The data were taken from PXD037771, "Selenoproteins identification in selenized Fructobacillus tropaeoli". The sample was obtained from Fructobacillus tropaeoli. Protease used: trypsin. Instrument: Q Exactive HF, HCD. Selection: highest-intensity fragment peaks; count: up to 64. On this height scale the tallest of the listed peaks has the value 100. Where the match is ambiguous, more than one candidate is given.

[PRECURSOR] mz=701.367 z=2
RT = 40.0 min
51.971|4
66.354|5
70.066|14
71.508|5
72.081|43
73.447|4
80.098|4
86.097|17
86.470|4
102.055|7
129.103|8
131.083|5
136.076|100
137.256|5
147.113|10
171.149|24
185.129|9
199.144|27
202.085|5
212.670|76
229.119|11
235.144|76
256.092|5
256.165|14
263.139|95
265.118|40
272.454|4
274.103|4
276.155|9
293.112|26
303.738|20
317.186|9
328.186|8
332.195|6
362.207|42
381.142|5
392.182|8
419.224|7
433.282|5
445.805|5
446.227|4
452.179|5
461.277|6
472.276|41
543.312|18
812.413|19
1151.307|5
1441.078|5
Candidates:
1. YVVVEPGDAPVEK [99%]
Calculated mass: 1400.7187 Da; Matched intensity: 64%; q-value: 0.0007; Protein's organism: Fructobacillus tropaeoli; Precursor neutral mass: 1400.719 Da; Stretches of unproven order: Y1-V2, P6-D8, P10-V11
Peak identities: y1 +K = 147.113, y2 +E = 276.155, y4 +PV = 472.276, y5 +A = 543.312, y8 +PGD = 812.413, b2 +YV = 263.139, b3 +V = 362.207, b4 +V = 461.277, y1-H2O = 129.103, a2 = 235.144, a4 = 433.282, internal VV-CO = 171.149, internal VV = 199.144, internal VE = 229.119, internal VVE = 328.186, Imm-P = 70.066, Imm-V = 72.081, Imm-E = 102.055, Imm-Y = 136.076